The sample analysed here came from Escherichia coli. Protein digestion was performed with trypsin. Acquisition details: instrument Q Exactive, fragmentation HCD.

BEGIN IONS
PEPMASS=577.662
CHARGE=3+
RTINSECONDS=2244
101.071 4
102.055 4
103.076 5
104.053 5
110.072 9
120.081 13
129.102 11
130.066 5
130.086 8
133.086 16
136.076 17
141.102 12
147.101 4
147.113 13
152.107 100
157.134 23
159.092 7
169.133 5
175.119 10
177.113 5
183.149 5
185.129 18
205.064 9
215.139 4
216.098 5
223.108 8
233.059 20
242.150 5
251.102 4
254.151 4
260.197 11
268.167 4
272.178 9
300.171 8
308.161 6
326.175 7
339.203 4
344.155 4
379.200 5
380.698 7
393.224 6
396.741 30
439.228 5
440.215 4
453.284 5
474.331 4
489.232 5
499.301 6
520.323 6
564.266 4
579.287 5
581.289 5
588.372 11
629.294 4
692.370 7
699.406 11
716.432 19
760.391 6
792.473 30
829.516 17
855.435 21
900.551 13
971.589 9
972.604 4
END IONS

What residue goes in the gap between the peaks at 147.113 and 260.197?
Difference 113.084, in line with leucine or isoleucine (L/I) (residue mass 113.084).

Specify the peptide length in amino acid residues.
15 residues long.

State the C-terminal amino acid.
K (lysine).

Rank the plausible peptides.
LASYEK(cr)AALQNTILK
Probability correct: 99%

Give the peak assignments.
y1 at 147.113; y2 at 260.197; y4 at 474.331; y5 at 588.372; y6 at 716.432; y7 at 829.516; y8 at 900.551; y9 at 971.589; b2 at 185.129; b5 at 564.266; b6 at 760.391; b6++ at 380.698; y1-H2O at 129.102; y1-NH3 at 130.086; y6-NH3 at 699.406; b3-H2O at 254.151; a2 at 157.134; int K(cr)AA at 339.203; int QNT at 344.155; int YEK(cr) at 489.232; immonium Q at 101.071; immonium E at 102.055; immonium Y at 136.076

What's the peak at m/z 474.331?
m/z 474.331: y4, the last 4 residues (TILK), charge 1+.